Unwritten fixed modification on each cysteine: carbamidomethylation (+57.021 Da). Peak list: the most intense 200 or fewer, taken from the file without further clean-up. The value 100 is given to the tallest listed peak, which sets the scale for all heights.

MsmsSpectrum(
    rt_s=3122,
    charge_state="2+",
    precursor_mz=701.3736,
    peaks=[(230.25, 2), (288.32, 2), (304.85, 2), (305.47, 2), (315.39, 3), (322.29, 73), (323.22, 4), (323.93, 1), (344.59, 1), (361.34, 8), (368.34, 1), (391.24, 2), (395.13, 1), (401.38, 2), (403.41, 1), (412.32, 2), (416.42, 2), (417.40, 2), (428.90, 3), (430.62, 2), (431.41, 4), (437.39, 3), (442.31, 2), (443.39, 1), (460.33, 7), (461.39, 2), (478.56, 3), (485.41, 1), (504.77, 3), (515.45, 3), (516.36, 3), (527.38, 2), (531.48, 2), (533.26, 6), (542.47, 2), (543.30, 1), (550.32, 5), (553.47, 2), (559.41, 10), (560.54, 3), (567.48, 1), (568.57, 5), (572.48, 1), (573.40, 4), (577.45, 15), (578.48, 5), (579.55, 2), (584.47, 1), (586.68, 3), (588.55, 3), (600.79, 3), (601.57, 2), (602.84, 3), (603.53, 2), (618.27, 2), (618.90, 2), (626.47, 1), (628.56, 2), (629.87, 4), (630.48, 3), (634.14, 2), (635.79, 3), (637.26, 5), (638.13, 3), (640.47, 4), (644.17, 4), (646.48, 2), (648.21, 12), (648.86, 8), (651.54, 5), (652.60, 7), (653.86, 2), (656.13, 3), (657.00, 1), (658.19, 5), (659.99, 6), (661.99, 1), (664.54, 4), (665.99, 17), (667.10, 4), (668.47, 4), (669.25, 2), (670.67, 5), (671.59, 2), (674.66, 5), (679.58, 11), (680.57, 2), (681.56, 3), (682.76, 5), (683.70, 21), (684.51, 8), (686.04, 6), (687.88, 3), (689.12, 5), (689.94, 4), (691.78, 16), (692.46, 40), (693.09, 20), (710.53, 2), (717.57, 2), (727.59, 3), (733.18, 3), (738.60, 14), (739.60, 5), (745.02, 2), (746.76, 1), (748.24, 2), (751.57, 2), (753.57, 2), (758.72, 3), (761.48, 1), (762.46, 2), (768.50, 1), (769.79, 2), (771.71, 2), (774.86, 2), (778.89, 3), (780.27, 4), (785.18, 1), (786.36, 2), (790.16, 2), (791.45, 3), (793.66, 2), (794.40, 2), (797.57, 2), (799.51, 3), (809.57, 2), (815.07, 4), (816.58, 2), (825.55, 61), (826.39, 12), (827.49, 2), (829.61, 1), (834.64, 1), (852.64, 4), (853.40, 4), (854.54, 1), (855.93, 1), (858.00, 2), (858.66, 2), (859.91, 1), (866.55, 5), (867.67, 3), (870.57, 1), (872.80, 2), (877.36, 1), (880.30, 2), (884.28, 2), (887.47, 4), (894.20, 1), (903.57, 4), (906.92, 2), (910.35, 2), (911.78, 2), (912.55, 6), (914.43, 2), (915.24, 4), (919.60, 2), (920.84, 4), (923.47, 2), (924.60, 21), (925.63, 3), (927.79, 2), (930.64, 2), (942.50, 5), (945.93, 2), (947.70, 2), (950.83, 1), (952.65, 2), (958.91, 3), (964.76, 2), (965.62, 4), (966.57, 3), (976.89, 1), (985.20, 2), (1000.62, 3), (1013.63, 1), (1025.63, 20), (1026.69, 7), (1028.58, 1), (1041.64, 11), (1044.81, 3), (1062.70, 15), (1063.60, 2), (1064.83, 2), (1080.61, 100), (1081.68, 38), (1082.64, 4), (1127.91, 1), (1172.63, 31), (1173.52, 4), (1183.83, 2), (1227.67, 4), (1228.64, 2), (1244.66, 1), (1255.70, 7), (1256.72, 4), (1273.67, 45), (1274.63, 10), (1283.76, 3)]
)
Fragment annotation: 322.29: y2 +FR | 437.39: y3 +D | 550.32: y4 +L | 738.60: y6 +ST | 825.55: y7 +S | 924.60: y8 +V | 1025.63: y9 +T | 1172.63: y10 +F | 1273.67: y11 +T | 577.45: b5 | 664.54: b6 +S | 751.57: b7 +S | 965.62: b9 +TL | 1080.61: b10 +D | 1227.67: b11 +F | 1255.70: y11-H2O | 460.33: b4-H2O | 559.41: b5-H2O | 646.48: b6-H2O | 1062.70: b10-H2O | 692.46: precursor-H2O^2+ | 578.48: b5 13C | 739.60: y6 13C | 826.39: y7 13C | 925.63: y8 13C | 966.57: b9 13C | 1026.69: y9 13C | 1081.68: b10 13C | 1173.52: y10 13C | 1228.64: b11 13C | 1274.63: y11 13C
Proposed sequence: KTFTVSSTLDFR
Estimated confidence: 0.99
Elemental formula: C63H100N16O20
Theoretical neutral mass: 1400.7300 Da
Mass error: +1.9 ppm
Share of listed intensity explained: 52%
Backbone bonds with an ion: 11 of 11
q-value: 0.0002
From protein: Cell adhesion molecule 2 (Cadm2, Q8BLQ9)
Protein's organism: Mus musculus
Measured neutral mass: 1400.733 Da

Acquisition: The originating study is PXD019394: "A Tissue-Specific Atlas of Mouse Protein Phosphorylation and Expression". Origin (species): Mus musculus. Part of a tissue atlas of mouse protein expression and phosphorylation across nine tissues. These runs hold brain protein expression profiled by GeLC-MS, with 12 gel slices, and testis phosphoproteome profiled by SCX fractionation and IMAC enrichment, with 12 fractions each injected twice. Experimental condition: run type: fraction series; material: brain; extract: whole proteome, in-gel tryptic digest; fraction: 7. The protease here was trypsin. Instrument: LTQ Orbitrap; fragmentation: CID. Low-resolution MS/MS; allow 0.5 m/z on fragment masses.